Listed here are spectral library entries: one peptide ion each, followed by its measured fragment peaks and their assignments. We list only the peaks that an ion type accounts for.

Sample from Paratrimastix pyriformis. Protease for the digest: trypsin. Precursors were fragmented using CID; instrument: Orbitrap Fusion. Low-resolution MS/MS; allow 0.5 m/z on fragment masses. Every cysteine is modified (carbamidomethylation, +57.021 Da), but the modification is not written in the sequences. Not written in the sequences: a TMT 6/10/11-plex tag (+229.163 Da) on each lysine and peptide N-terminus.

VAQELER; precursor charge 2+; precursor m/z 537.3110
158.1   4 (y1-17)
175.2   30 (y1)
287.3   6 (y2-17)
301.3   14 (a1)
304.3   3 (y2)
329.3   28 (b1)
382.4   4 (b2-18)
400.3   17 (b2)
401.2   2 (b2 13C)
417.4   53 (y3)
418.3   3 (y3 13C)
500.3   2 (a3)
546.4   5 (y4)
629.4   10 (a4)
657.4   100 (b4)
674.3   10 (y5)
742.5   4 (a5)
745.4   52 (y6)
752.6   2 (b5-18)
770.5   44 (b5)
871.6   9 (a6)
899.6   82 (b6)
Reliability: very strong, 99%

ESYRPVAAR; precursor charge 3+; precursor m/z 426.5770
136.2   5 (immonium Y)
158.1   6 (y1-17)
175.1   14 (y1)
257.3   10 (y5^2)
317.3   14 (y3)
331.3   3 (a1)
359.3   13 (b1)
383.4   100 (b4^2)
416.7   23 (y7^2)
420.7   17 (parent-18^3)
446.3   18 (b2)
447.3   2 (b2 13C)
460.4   31 (y8^2)
481.4   8 (b6^2)
496.3   3 (y5-17)
513.3   96 (y5)
514.4   14 (y5 13C)
516.9   33 (b7^2)
552.5   61 (b8^2)
581.3   3 (a3)
591.3   4 (b3-18)
609.3   22 (b3)
610.3   7 (b3 13C)
748.4   10 (b4-17)
749.5   2 (b4-17 13C)
Reliability: very strong, 99%